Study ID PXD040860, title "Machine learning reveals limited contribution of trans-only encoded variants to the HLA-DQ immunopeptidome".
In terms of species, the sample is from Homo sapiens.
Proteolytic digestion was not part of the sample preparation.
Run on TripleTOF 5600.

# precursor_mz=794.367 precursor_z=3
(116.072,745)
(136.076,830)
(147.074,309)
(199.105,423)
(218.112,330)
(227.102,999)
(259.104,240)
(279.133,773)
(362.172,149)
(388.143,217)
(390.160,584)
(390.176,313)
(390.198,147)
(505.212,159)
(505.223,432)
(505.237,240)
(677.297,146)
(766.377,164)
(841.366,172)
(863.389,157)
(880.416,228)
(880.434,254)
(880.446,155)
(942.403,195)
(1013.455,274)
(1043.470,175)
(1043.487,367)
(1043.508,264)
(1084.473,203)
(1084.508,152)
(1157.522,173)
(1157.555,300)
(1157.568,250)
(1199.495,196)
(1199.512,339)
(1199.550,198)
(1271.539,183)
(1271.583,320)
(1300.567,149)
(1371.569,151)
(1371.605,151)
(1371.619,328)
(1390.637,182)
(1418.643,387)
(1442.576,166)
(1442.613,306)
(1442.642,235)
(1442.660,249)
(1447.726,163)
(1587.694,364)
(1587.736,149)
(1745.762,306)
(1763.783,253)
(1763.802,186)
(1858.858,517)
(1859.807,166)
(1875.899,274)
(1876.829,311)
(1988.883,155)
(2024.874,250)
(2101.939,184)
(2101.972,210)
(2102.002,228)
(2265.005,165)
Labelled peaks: y1 = 116.072, y2 = 279.133, y4 = 505.223, b8 = 880.434, b9 = 1043.487, b10 = 1157.522, b11 = 1271.583, b12 = 1418.643, b16 = 1763.783, b17 = 1876.829, y3-H2O = 390.160, b8-NH3 = 863.389, b16-H2O = 1745.762, b17-H2O = 1858.858, b17-NH3 = 1859.807, b19-NH3++ = 1043.470, SGN internal = 259.104, Imm-Y = 136.076
Possible identities:
* NPPSREAQYNNFSGNSLPEYP (prob. 90%)
PTMs: none
Theoretical neutral mass: 2380.0720 Da
Intensity explained: 39%
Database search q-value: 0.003
Organism: Homo sapiens
Precursor neutral mass: 2380.079 Da
Residues whose order the peaks leave open: N1-Q8, S13-S16, P18-E19